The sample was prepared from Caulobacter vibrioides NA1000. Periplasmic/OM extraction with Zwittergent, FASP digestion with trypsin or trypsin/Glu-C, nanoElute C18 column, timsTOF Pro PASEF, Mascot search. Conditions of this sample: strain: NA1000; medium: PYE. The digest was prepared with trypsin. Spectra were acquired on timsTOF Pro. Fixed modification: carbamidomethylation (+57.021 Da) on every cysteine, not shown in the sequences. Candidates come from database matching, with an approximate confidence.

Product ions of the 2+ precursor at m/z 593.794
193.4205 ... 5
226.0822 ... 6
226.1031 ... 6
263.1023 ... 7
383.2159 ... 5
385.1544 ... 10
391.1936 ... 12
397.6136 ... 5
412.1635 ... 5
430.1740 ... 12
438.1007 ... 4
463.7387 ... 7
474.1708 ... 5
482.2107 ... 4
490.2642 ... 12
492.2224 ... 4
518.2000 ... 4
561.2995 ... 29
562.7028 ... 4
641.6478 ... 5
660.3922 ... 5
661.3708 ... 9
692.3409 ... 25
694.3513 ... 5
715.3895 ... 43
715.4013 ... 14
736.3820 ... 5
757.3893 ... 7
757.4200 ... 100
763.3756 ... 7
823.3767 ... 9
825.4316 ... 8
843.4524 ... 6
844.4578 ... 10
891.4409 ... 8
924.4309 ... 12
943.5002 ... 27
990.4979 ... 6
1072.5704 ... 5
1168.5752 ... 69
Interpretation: QDWPVAVTDR, firm, 99%
Formula: C52H79N15O17
Calculated monoisotopic mass: 1185.5778 Da
Explained intensity: 39%
Protein's organism: Caulobacter vibrioides
Stretches of unproven order: Q1-D2, P4-V5, T8-R10
Fragment annotation: 226.08 [b2-H2O]; 391.19 [y3]; 412.16 [b3-H2O]; 430.17 [b3]; 463.74 [y8-NH3²⁺]; 490.26 [y4]; 561.30 [y5]; 757.42 [y7]; 943.50 [y8]
Probable second peptide in the scan: FDTMVTMADR/2 at m/z 593.76, with 263.10 [b2]; 492.22 [y4]; 692.34 [y6]; 823.38 [y7]; 924.43 [y8]